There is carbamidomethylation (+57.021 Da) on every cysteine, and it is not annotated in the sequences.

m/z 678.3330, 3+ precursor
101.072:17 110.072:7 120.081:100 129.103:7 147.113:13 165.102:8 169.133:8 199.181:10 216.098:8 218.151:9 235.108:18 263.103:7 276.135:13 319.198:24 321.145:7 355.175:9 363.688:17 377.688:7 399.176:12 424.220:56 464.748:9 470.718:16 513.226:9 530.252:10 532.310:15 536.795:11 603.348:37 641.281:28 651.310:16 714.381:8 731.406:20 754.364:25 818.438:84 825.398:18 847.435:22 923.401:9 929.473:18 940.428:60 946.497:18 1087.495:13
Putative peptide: NFHNQLADFQSQANVTAK
Reliability: firm
Mods: none
Precursor mass error: +0.5 ppm
Share of listed intensity explained: 79%
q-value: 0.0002
Protein: Fatty acid synthase (FASN, P12276)
Residues: 968-985
Precursor neutral mass: 2031.977 Da
Residues whose order the peaks leave open: N1-H3, N14-V15
Peaks accounted for:
y1 147.11
y2 218.15
y3 319.20
y5 532.31
y6 603.35
y7 731.41
y8 818.44
y9 946.50
b3 399.18
b4 513.23
b5 641.28
b5(2+) 321.15
b6 754.36
b6(2+) 377.69
b7 825.40
b8 940.43
b8(2+) 470.72
b9 1087.50
y1-18 129.10
y7-17 714.38
y9-17 929.47
y9-18(2+) 464.75
b8-17 923.40
internal QS 216.10
internal DF-28 235.11
internal DF 263.10
internal FQ 276.14
Imm-Q 101.07
Imm-H 110.07
Imm-F 120.08

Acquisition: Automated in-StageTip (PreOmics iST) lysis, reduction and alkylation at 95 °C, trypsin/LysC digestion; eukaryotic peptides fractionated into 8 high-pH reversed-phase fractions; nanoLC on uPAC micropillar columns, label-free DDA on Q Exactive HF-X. Sample details: organism: Gallus gallus; fraction: high-pH fraction 7. Digestion protease: trypsin. MS2 fragmentation method: HCD.